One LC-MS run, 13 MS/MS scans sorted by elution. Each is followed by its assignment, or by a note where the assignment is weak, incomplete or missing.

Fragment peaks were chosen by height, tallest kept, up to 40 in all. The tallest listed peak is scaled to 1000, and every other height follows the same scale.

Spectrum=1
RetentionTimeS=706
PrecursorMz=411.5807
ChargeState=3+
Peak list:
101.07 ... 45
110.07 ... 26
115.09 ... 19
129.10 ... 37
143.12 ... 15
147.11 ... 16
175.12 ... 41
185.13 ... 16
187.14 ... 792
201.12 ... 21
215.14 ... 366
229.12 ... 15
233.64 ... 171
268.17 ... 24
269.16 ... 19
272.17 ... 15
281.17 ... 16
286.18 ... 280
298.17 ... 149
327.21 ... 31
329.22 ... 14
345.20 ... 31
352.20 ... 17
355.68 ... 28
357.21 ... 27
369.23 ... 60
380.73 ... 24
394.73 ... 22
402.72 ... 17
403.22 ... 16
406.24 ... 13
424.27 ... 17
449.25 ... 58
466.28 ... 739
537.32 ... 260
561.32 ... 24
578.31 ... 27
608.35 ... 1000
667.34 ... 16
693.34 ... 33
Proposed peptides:
* RGIPHQVLNAK: strong, 90%
Measured neutral mass: 1231.720 Da
What each peak is: Imm-Q at 101.07, Imm-H at 110.07, y1-H2O at 129.10, y1 at 147.11, y2-NH3 at 201.12, b5²⁺ at 281.17, b3 at 327.21, b6²⁺ at 345.20, b7²⁺ at 394.73, b4 at 424.27, b5 at 561.32

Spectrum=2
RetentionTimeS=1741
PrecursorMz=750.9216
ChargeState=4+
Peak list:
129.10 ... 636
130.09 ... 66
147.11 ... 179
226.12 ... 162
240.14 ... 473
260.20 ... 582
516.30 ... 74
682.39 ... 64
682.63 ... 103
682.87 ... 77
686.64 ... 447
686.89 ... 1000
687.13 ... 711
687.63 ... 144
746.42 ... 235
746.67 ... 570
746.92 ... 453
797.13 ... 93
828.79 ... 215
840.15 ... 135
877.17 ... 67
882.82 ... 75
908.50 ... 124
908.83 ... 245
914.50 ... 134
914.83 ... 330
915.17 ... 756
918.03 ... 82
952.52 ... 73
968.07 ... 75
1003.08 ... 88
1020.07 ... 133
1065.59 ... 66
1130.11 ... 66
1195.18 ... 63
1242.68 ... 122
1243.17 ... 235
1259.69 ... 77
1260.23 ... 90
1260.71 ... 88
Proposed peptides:
* EKPQEGEVVAVGPGRLLENGTRVPIDLK: strong, 90%
Measured neutral mass: 2999.657 Da
What each peak is: y1-H2O at 129.10, y1-NH3 at 130.09, y1 at 147.11, b2-H2O at 240.14, y2 at 260.20, precursor-H2O⁴⁺ at 746.42, precursor-NH3⁴⁺ at 746.67, precursor-NH3⁴⁺+i at 746.92, y23³⁺ at 797.13, y24³⁺ at 840.15, y25³⁺ at 882.82, b26³⁺ at 914.50, b26³⁺+i at 914.83, y26³⁺ at 915.17, y17²⁺ at 918.03, y19²⁺ at 1003.08, y23²⁺ at 1195.18, y24²⁺ at 1259.69

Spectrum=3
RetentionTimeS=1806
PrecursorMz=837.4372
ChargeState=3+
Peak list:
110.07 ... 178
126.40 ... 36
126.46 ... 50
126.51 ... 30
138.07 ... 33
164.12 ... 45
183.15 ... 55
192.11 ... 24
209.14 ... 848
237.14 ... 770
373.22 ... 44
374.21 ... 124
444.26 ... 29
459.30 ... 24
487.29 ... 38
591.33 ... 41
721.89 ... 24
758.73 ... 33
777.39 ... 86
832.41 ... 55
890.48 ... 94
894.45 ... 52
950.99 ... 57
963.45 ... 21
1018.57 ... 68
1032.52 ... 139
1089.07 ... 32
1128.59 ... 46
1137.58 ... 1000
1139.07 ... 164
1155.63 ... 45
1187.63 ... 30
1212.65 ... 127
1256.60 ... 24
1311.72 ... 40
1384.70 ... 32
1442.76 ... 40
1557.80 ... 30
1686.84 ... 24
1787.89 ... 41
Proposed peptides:
* HVPIYITEDMVGHKLGEFAPTR: very strong, 99%
Measured neutral mass: 2509.290 Da
What each peak is: Imm-H at 110.07, a2 at 209.14, b2 at 237.14, y3 at 373.22, int. PIY at 374.21, y4 at 444.26, int. PIYI at 487.29, y5 at 591.33, y13²⁺ at 721.89, y20³⁺ at 758.73, y7 at 777.39, y8 at 890.48, y16²⁺ at 894.45, y17²⁺ at 950.99, y9 at 1018.57, y18²⁺ at 1032.52, y19²⁺ at 1089.07, y20-H2O²⁺ at 1128.59, y20²⁺ at 1137.58, y10 at 1155.63, y11 at 1212.65, y12 at 1311.72, y13 at 1442.76, y14 at 1557.80, y15 at 1686.84, y16 at 1787.89

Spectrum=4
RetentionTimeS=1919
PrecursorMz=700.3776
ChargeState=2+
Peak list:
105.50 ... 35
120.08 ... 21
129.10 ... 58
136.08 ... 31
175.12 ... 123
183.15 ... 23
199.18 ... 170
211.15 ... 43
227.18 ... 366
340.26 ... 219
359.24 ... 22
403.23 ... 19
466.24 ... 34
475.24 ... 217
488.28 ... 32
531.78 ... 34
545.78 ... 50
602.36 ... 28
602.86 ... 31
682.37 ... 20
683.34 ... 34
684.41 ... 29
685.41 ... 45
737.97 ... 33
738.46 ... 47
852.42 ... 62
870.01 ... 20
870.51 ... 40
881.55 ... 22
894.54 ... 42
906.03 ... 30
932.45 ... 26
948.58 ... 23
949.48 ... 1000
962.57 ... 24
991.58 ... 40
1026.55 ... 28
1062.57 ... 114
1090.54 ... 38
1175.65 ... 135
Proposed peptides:
* LPVPM[Oxidation]MNILNGGK: weak, 60%
* LPVPMM[Oxidation]NILNGGK: very weak, 30%
The site of the modification is ambiguous.
Measured neutral mass: 1398.741 Da
What each peak is, taking the likeliest candidate: y1-H2O at 129.10, a2 at 183.15, b2 at 211.15, y5 at 488.28, y10²⁺ at 545.78, y10 at 1090.54

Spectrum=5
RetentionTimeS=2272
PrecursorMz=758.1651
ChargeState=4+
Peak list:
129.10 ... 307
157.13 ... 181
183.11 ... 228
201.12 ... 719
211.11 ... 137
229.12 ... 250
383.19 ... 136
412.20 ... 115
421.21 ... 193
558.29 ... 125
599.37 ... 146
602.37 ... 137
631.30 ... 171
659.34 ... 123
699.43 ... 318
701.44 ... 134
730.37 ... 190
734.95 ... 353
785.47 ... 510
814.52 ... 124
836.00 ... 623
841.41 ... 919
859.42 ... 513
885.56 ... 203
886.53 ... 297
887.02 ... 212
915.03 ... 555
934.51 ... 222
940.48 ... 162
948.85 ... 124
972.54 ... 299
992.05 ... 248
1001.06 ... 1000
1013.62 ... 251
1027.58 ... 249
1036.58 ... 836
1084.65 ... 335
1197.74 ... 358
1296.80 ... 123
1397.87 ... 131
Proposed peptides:
* EVATKTNDVAGDGTTTATVLAQAIVREGLK: very strong, 99%
Measured neutral mass: 3028.631 Da
What each peak is: y1-H2O at 129.10, a2 at 201.12, b2-H2O at 211.11, b2 at 229.12, b4-H2O at 383.19, b8-H2O²⁺ at 421.21, y11²⁺ at 599.37, y5 at 602.37, y13²⁺ at 699.43, y6 at 701.44, y14²⁺ at 734.95, y15²⁺ at 785.47, y7 at 814.52, y16²⁺ at 836.00, b8-H2O at 841.41, b8 at 859.42, y8 at 885.56, y18²⁺ at 915.03, y28³⁺ at 934.51, b9-H2O at 940.48, y19²⁺ at 972.54, y20-H2O²⁺ at 992.05, y20²⁺ at 1001.06, y9 at 1013.62, y21-H2O²⁺ at 1027.58, y21²⁺ at 1036.58, y10 at 1084.65, y11 at 1197.74, y12 at 1296.80, y13 at 1397.87

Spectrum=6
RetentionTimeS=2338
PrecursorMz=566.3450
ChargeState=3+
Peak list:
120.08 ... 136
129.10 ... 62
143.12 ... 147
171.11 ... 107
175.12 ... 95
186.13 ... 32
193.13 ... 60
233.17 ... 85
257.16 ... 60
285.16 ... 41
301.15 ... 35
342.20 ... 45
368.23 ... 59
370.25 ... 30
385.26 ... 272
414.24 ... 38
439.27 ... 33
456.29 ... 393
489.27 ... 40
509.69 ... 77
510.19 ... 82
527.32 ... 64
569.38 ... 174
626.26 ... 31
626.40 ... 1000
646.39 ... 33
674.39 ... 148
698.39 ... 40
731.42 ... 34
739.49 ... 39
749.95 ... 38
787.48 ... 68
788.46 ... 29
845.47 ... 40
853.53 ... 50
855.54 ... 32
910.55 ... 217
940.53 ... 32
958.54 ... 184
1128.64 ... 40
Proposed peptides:
* GKDLLFIGGGIGLAPLR: very strong, 99%
Measured neutral mass: 1696.013 Da
What each peak is: Imm-F at 120.08, int. IG-CO at 143.12, int. IG at 171.11, y1 at 175.12, b2 at 186.13, y3²⁺ at 193.13, int. IGGG at 285.16, b3 at 301.15, int. DLL at 342.20, y3-NH3 at 368.23, y7²⁺ at 370.25, y3 at 385.26, b4 at 414.24, y4-NH3 at 439.27, y4 at 456.29, int. DLLF at 489.27, b5 at 527.32, y5 at 569.38, y6 at 626.40, a6 at 646.39, b6 at 674.39, y7 at 739.49, b7 at 787.48, y9 at 853.53, y10 at 910.55, b10-H2O at 940.53, b10 at 958.54, b12 at 1128.64

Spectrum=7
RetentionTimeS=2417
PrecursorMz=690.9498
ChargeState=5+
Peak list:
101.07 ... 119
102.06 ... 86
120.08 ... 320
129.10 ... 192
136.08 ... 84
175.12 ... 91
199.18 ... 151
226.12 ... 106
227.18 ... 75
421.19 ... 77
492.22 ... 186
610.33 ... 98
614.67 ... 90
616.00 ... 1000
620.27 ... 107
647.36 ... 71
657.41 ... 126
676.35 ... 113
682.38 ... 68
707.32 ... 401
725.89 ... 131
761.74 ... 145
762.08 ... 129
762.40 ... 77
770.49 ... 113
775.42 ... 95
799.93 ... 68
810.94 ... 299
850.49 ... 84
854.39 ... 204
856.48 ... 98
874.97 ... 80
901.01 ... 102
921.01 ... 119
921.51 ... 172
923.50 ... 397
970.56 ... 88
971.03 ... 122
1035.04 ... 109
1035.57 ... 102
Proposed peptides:
* MKANAERIEKNTVLLEVEVDADQFSQAMDR: strong, 90%
Measured neutral mass: 3449.713 Da
What each peak is: Imm-Q at 101.07, Imm-E at 102.06, Imm-F at 120.08, y1 at 175.12, y3 at 421.19, y4 at 492.22, y5 at 620.27, b17³⁺ at 647.36, y6 at 707.32, b20³⁺ at 761.74, b14²⁺ at 799.93, y7 at 854.39, b15²⁺ at 856.48, b16²⁺ at 921.01, b16²⁺+i at 921.51, b18²⁺ at 1035.04

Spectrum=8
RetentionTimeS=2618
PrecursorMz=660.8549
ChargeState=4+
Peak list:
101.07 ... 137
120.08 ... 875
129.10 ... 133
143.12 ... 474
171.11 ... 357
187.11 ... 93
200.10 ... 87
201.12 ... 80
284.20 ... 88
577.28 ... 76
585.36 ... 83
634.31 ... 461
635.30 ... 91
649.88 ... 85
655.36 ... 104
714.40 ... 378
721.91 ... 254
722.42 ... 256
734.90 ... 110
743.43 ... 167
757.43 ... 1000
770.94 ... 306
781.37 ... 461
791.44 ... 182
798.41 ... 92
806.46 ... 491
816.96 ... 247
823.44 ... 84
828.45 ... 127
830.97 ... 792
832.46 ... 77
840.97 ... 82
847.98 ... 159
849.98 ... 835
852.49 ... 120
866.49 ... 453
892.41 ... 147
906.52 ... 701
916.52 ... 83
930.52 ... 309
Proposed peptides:
* LRLDLAQYRELAAFAQFGSDLDK: strong, 90%
Measured neutral mass: 2639.390 Da
What each peak is: Imm-Q at 101.07, Imm-F at 120.08, y1-H2O at 129.10, int. AQ at 200.10, y5 at 577.28, y6 at 634.31, b12²⁺ at 721.91, b12²⁺+i at 722.42, b13²⁺ at 757.43, y7 at 781.37, b14²⁺ at 830.97, b15²⁺ at 866.49, y8-NH3 at 892.41, b16²⁺ at 930.52

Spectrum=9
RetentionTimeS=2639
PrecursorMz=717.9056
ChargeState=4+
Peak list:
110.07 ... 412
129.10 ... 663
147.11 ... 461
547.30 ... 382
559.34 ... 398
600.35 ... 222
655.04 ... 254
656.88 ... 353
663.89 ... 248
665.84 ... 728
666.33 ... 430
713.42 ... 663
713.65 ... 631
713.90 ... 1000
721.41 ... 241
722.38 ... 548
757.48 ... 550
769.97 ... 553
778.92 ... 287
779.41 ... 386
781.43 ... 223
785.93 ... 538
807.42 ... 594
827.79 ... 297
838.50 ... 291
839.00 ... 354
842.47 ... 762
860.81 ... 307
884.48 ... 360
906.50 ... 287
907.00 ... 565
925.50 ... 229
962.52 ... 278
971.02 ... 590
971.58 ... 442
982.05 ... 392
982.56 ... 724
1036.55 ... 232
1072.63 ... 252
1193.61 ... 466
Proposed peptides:
* RLNYPYVGTEHLLLGLIREGEGVAAK: strong, 90%
Measured neutral mass: 2867.593 Da
What each peak is: Imm-H at 110.07, y1-H2O at 129.10, y1 at 147.11, b4 at 547.30, y16³⁺ at 559.34, y12²⁺ at 600.35, y19³⁺ at 655.04, y13²⁺ at 656.88, b11²⁺ at 665.84, y14²⁺ at 713.42, precursor-NH3⁴⁺ at 713.65, precursor-NH3⁴⁺+i at 713.90, b12²⁺ at 722.38, y15²⁺ at 769.97, b13²⁺ at 778.92, b13²⁺+i at 779.41, b6 at 807.42, b22³⁺ at 827.79, y16²⁺ at 838.50, y16²⁺+i at 839.00, b23³⁺ at 860.81, b24³⁺ at 884.48, b7 at 906.50, y19²⁺ at 982.05, y19²⁺+i at 982.56, b10 at 1193.61

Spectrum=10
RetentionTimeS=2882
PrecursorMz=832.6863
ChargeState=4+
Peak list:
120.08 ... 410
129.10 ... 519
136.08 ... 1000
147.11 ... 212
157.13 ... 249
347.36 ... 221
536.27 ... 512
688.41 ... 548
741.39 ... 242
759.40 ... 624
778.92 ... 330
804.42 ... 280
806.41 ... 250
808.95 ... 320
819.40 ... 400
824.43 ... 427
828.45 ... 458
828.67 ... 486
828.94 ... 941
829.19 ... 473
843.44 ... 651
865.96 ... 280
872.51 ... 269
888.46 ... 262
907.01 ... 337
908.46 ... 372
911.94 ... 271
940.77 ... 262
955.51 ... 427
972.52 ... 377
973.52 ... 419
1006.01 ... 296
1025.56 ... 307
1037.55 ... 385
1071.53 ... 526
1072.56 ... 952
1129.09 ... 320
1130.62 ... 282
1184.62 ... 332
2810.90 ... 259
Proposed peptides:
* [Gln->pyro-Glu]-QAEALRQQYLAEMQKAREEAQAIIQQATK: strong, 90%
Measured neutral mass: 3326.716 Da
What each peak is: y1-H2O at 129.10, Imm-Y at 136.08, y1 at 147.11, b9²⁺ at 536.27, y6 at 688.41, y14²⁺ at 778.92, b21³⁺ at 819.40, y8 at 872.51, y16²⁺ at 907.01, b8 at 908.46, y17²⁺ at 972.52, b9 at 1071.53, y19²⁺ at 1072.56, y20²⁺ at 1129.09, b10 at 1184.62

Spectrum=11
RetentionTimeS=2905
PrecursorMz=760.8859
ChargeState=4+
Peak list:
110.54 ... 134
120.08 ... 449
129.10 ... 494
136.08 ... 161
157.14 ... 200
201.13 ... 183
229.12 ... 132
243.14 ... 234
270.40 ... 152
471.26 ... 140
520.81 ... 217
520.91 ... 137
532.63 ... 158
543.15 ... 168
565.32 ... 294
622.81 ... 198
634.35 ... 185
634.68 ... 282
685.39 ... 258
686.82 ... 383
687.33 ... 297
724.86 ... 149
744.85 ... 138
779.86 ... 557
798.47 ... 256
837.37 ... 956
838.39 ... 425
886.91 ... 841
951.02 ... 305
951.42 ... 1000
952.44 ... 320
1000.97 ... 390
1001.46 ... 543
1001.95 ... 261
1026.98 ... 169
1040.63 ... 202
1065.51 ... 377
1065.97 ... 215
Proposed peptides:
* IEKNTVLLEVEVDADQFSQAMDRAYR: strong, 90%
Measured neutral mass: 3039.514 Da
What each peak is: Imm-F at 120.08, Imm-Y at 136.08, int. TV at 201.13, int. EV at 229.12, b2 at 243.14, b9²⁺ at 520.81, y4 at 565.32, y10²⁺ at 622.81, b6 at 685.39, y11²⁺ at 686.82, y13²⁺ at 779.86, b7 at 798.47, y14²⁺ at 837.37, y15²⁺ at 886.91, y16²⁺ at 951.42, y17²⁺ at 1000.97, y17²⁺+i at 1001.46

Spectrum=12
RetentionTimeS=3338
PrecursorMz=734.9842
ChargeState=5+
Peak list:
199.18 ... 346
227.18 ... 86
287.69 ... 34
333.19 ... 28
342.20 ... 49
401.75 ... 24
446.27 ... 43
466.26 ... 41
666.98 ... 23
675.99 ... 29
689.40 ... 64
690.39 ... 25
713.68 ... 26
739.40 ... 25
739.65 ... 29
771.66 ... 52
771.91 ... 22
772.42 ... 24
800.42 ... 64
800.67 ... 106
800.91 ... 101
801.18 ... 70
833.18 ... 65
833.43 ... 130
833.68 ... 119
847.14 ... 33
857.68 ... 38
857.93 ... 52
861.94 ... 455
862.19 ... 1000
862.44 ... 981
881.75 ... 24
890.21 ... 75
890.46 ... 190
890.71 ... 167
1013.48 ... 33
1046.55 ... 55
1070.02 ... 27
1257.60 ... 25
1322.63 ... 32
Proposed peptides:
* LIDMDEVTTDAVRRAEEHGIIFLDEIDKIASR: strong, 90%
Measured neutral mass: 3669.885 Da
What each peak is: a2 at 199.18, b2 at 227.18, y5²⁺ at 287.69, y3 at 333.19, b3 at 342.20, y7²⁺ at 401.75, y4 at 446.27, y8²⁺ at 466.26, y6 at 689.40, b19³⁺ at 713.68, y9 at 1046.55, b19²⁺ at 1070.02

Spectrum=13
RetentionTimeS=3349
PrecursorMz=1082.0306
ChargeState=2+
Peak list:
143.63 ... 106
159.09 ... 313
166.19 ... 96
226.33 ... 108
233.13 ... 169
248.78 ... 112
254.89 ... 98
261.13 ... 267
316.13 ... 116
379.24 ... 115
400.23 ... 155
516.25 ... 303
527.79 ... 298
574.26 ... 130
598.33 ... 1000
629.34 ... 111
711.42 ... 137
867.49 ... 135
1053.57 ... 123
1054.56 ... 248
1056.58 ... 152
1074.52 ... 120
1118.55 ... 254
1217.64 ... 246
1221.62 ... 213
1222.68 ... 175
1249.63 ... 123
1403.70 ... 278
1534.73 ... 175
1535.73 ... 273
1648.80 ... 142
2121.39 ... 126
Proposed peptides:
* SIWELMDAVDEYIPTPQR: strong, 90%
Measured neutral mass: 2162.047 Da
What each peak is: Imm-W at 159.09, int. WE at 316.13, y3 at 400.23, b4 at 516.25, y5 at 598.33, b5 at 629.34, y6 at 711.42, y9 at 1118.55, y10 at 1217.64, y12 at 1403.70, y13 at 1534.73, y13+i at 1535.73

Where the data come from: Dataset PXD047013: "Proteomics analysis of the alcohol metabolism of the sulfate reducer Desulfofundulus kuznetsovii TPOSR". Species: Desulfofundulus sp. TPOSR. Recorded for this sample: strain: TPOSR (DSM 110707); genome: GCF_011393055.1; material: cells; treatment: lactate (20 mM) as electron donor; time: mid-exponential phase. For digestion, trypsin was used. Spectra were recorded on Orbitrap Exploris 480 using HCD fragmentation.